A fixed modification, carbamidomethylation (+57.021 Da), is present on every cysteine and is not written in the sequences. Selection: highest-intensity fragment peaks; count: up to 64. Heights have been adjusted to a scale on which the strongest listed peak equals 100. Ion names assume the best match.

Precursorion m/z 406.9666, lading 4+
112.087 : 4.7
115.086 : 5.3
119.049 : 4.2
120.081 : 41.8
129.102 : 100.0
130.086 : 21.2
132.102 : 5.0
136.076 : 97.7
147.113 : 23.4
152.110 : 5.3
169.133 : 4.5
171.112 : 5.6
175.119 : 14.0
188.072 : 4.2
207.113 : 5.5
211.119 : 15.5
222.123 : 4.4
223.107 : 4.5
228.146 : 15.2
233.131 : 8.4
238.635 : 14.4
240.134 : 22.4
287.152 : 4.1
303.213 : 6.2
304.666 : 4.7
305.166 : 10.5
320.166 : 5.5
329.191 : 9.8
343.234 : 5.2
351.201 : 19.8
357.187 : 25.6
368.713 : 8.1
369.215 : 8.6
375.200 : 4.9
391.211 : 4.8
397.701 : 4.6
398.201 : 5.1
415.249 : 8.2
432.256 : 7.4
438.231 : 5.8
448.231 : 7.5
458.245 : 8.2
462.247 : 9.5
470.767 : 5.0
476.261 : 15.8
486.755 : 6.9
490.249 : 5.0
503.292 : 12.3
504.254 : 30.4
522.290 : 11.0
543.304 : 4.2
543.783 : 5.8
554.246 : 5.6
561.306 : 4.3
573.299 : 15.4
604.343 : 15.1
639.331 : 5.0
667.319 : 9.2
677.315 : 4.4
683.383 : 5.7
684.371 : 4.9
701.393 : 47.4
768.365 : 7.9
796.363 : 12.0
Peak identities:
147.113 → y1
303.213 → y2
152.110 → y2^2
432.256 → y3
503.292 → y4
604.343 → y5
701.393 → y6
351.201 → y6^2
415.249 → y7^2
561.306 → y9^2
228.146 → b2
357.187 → b3
504.254 → b4
667.319 → b5
796.363 → b6
129.102 → y1-H2O
130.086 → y1-NH3
683.383 → y6-H2O
684.371 → y6-NH3
470.767 → y8-H2O^2
211.119 → b2-NH3
329.191 → a3
476.261 → a4
768.365 → a6
112.087 → imm R-NH3
120.081 → imm F
136.076 → imm Y
Shortlist:
1. AREFYEKPTAERK (0.99)
Modified residues: none | Elemental formula: C72H113N21O22 | Monoisotopic mass: 1623.8369 Da | Bond coverage: 11 of 12 | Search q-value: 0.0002 | Measured neutral mass: 1623.837 Da

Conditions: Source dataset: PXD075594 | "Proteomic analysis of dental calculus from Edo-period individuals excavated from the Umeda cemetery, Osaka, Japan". The sample: organism: Homo sapiens; material: dental calculus (archaeological). The enzyme used for digestion was trypsin. Instrument: Q Exactive Plus (fragmentation by HCD).